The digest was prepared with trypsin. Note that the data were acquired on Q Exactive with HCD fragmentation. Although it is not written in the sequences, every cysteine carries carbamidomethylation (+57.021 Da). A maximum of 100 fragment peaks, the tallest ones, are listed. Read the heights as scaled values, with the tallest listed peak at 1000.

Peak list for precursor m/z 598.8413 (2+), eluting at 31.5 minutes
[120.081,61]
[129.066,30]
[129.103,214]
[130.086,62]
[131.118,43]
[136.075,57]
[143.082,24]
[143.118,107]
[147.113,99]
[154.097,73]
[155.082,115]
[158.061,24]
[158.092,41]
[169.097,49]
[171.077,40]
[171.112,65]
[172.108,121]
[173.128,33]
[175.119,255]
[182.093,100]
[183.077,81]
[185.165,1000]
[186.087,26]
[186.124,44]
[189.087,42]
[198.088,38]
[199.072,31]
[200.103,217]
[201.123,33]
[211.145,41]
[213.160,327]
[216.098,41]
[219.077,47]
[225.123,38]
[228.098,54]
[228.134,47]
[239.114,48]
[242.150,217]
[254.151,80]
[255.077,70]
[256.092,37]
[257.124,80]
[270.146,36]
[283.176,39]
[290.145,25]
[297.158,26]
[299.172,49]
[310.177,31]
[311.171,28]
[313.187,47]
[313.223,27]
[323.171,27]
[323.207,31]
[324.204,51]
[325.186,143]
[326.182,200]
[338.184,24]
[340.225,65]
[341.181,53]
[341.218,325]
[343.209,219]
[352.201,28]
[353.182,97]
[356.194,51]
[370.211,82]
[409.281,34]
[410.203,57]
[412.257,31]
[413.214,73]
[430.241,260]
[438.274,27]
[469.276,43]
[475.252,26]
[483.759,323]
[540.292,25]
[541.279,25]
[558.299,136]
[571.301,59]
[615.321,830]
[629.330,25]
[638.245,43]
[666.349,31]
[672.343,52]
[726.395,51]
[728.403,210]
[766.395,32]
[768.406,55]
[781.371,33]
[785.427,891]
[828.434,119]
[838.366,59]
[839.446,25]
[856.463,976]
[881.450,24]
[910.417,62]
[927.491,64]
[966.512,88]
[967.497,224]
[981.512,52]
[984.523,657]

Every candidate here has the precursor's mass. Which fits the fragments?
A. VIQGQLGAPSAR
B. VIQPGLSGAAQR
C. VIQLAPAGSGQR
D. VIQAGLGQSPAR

D

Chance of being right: 99%
Annotation: 185.165 (a2), 856.463 (y9), 785.427 (y8), 615.321 (y6), 984.523 (y10), 213.160 (b2), 341.218 (b3), 483.759 (y10-H2O(2+)), 430.241 (y4), 175.119 (y1), 967.497 (y10-NH3), 343.209 (y3), 242.150 (internal IQ), 200.103 (internal QA), 728.403 (y7), 326.182 (y3-NH3), 558.299 (y5), 172.108 (internal QA-CO), 143.118 (internal GL-CO), 966.512 (y10-H2O), 370.211 (internal IQAG), 257.124 (internal QAG), 413.214 (y4-NH3), 171.112 (internal GL), 768.406 (y8-NH3), 356.194 (y7-NH3(2+)), 169.097 (internal PA), 299.172 (internal LGQ), 228.134 (internal GLG), 313.187 (internal IQA), 469.276 (b5), 216.098 (internal QS), 158.092 (y1-NH3), 198.088 (internal QS-H2O), 323.207 (b3-H2O), 412.257 (b4), 129.066 (internal AG), 313.223 (a3), 186.087 (internal GQ), 541.279 (y5-NH3), 540.292 (y5-H2O)